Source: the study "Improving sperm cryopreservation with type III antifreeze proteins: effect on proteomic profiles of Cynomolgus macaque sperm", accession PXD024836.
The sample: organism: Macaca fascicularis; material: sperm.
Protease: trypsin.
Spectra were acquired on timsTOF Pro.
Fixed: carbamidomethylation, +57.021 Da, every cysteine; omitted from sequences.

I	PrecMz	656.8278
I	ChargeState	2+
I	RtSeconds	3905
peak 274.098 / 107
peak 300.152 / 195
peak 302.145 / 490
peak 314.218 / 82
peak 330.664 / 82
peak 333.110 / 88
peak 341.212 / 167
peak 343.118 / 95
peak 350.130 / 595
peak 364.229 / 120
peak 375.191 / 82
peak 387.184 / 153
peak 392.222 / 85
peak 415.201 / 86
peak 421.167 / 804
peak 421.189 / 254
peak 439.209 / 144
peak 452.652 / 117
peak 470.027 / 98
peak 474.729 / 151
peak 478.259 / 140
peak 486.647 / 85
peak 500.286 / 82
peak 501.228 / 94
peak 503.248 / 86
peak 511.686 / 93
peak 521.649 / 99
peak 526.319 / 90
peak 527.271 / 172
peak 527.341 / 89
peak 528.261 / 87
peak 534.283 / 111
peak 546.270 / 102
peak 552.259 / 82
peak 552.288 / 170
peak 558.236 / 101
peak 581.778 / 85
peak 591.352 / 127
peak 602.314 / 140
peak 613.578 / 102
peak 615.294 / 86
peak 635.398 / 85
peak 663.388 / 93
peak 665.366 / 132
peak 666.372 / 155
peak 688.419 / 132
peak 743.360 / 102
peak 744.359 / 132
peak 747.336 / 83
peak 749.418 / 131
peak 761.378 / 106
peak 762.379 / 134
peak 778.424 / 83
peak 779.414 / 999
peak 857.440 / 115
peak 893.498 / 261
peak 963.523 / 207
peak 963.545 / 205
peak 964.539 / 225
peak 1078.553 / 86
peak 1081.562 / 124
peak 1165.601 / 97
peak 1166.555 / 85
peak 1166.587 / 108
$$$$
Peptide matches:
  FSDAINLIHPW	0.99
PTMs: none | Calculated monoisotopic mass: 1311.6612 Da | Precursor mass error: -15.3 ppm | Matched intensity: 48% | Backbone bonds with an ion: 9 of 10 | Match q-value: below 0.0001 | Neutral mass: 1311.641 Da | Peptide ends: one end was not made by the enzyme | Stretches of unproven order: P10-W11
Assigned peaks: 779.414 = y6, 421.167 = b4, 350.130 = b3, 302.145 = y2, 963.545 = y8, 300.152 = int DAI, 552.288 = y4, 387.184 = int SDAI, 439.209 = y3, 762.379 = y6-NH3, 665.366 = y5, 744.359 = b7-NH3, 364.229 = int LIH, 857.440 = b8-NH3, 761.378 = b7, 546.270 = b10-NH3++, 743.360 = b7-H2O, 1165.601 = y10, 1078.553 = y9